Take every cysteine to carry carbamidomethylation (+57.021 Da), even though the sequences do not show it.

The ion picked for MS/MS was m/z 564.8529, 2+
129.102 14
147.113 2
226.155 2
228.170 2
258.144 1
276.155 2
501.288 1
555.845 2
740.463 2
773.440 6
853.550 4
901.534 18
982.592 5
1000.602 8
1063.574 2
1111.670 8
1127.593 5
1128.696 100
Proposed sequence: KVKSSPLIEK (prob. 0.99)
Molecular formula: C51H93N13O15
Error: -0.1 ppm
Explained intensity: 90%
Cleavages seen: 6 of 9
From protein: CapZ-interacting protein (RCSD1, Q6JBY9)
Protein positions: 79-88
Precursor neutral mass: 1127.691 Da
Stretches of unproven order: S4-L7
Peak labels: 147.113 = y1+ | 276.155 = y2+ | 773.440 = y7+ | 901.534 = y8+ | 1000.602 = y9+ | 228.170 = b2+ | 740.463 = b7+ | 853.550 = b8+ | 982.592 = b9+ | 129.102 = y1-H2O+ | 258.144 = y2-H2O+ | 555.845 = precursor-H2O++ | 1128.696 = precursor+

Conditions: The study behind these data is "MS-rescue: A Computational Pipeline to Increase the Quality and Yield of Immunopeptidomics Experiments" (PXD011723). Species of origin: Homo sapiens. The peptides were measured without protease digestion. Measured on Orbitrap Fusion Lumos.